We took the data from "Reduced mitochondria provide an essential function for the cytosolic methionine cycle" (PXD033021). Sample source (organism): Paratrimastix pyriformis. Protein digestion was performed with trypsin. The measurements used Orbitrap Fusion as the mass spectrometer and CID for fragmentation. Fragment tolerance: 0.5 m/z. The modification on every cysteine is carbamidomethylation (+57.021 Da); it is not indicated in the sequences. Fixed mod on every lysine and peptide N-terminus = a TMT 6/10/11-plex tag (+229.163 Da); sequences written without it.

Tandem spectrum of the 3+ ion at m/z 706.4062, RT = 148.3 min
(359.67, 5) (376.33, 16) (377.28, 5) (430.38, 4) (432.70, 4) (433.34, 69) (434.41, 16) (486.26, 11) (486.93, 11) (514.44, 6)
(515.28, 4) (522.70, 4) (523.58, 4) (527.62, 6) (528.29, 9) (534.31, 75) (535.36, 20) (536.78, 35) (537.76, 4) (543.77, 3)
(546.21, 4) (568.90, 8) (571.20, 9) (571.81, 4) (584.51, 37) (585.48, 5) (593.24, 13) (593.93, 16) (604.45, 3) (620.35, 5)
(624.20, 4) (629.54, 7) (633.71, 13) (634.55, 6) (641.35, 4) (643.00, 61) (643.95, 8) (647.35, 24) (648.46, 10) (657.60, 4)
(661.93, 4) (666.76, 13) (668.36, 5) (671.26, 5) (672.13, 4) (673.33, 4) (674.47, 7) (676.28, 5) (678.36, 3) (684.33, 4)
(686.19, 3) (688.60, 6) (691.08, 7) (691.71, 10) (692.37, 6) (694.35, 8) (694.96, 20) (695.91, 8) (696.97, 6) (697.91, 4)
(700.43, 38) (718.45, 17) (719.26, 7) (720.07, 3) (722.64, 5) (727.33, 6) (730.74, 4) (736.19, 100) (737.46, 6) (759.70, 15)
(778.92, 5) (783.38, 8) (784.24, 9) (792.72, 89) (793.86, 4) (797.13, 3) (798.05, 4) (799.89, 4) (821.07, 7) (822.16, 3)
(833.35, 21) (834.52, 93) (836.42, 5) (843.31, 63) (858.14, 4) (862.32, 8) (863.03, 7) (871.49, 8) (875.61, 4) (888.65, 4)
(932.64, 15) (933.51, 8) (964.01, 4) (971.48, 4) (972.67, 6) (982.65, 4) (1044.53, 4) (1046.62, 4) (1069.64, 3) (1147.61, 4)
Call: AEQLYHTLVDALTGK
Est. probability: 99%
Molecular formula: C90[13C]8H159N21[15N]2O28
Monoisotopic mass: 2116.1934 Da
Mass error: +1.6 ppm
From protein: Uncharacterized protein (PAPYR_8649, A0ABQ8UA66)
Observed mass: 2116.197 Da
Residues the ladder does not order: A1-Y5
Ions assigned:
376.33 → y1
377.28 → y1 iso1
433.34 → y2
434.41 → y2 iso1
486.26 → b6 2+
534.31 → y3
535.36 → y3 iso1
536.78 → b7 2+
584.51 → b8-H2O 2+
593.24 → b8 2+
643.00 → b9 2+
647.35 → y4
648.46 → y4 iso1
718.45 → y5
719.26 → y5 iso1
736.19 → b11 2+
792.72 → b12 2+
834.52 → b5
843.31 → b13 2+
871.49 → b14 2+
932.64 → y7
933.51 → y7 iso1
971.48 → b6